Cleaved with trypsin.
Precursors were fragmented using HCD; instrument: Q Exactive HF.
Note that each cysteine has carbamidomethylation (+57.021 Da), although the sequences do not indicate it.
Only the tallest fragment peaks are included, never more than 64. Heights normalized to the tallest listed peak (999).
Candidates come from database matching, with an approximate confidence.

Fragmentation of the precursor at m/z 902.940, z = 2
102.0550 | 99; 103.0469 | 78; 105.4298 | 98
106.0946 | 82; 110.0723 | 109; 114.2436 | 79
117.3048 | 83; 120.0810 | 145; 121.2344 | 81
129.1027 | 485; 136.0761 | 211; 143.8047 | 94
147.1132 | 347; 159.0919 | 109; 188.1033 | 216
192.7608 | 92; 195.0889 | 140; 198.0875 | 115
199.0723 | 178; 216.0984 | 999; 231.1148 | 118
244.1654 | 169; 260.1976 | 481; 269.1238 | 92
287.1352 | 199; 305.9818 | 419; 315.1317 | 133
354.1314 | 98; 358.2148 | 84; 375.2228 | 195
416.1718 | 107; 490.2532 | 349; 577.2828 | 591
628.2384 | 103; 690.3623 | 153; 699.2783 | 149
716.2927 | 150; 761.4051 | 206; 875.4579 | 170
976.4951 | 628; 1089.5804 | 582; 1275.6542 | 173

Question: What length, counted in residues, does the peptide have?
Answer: It contains 16 residues.

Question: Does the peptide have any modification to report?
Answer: Yes - deamidation on N13.

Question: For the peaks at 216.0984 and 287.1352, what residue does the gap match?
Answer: The gap comes to 71.0368. The residue that fits is alanine (A), residue mass 71.0371.

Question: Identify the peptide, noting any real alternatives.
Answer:
1. NTAENWITNALSN(deam)DIK (0.99)

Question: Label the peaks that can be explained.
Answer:
ion	m/z
b2	216.0984
y9	976.4951
y5	577.2828
y10	1089.5804
y1-H2O	129.1027
y2	260.1976
y4	490.2532
y1	147.1132
a2	188.1033
y7	761.4051
b3	287.1352
y3	375.2228
b2-NH3	199.0723
y11	1275.6542
y8	875.4579
y6	690.3623
b6	716.2927
b6-NH3	699.2783
int(AEN)	315.1317
b2-H2O	198.0875
imm(W)	159.0919
b4	416.1718
imm(E)	102.0550
b3-H2O	269.1238